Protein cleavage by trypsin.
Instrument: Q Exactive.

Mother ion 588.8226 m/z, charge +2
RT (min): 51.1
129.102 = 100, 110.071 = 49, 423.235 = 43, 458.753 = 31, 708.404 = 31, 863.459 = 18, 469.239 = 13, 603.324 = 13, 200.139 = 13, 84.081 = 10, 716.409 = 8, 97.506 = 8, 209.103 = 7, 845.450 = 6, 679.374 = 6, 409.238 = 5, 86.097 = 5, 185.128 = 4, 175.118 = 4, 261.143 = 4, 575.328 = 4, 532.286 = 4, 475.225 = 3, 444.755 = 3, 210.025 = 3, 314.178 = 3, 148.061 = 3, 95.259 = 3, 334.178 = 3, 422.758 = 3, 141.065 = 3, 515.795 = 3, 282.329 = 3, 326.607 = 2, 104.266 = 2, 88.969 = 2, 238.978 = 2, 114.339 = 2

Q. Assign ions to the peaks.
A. y1 at 148.061 | y2 at 261.143 | y4 at 469.239 | y6 at 679.374 | y8 at 863.459 | b4 at 314.178 | b8 at 708.404 | b9 at 845.450 | b9(2+) at 423.235 | b10(2+) at 458.753 | int AL at 185.128 | int AK at 200.139 | int HA at 209.103 | int PSPIH at 532.286 | int PSPIHA at 603.324 | immonium K-NH3 at 84.081 | immonium L/I at 86.097 | immonium H at 110.071

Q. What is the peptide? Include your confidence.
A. GGAKPSPIHALE
How sure: secure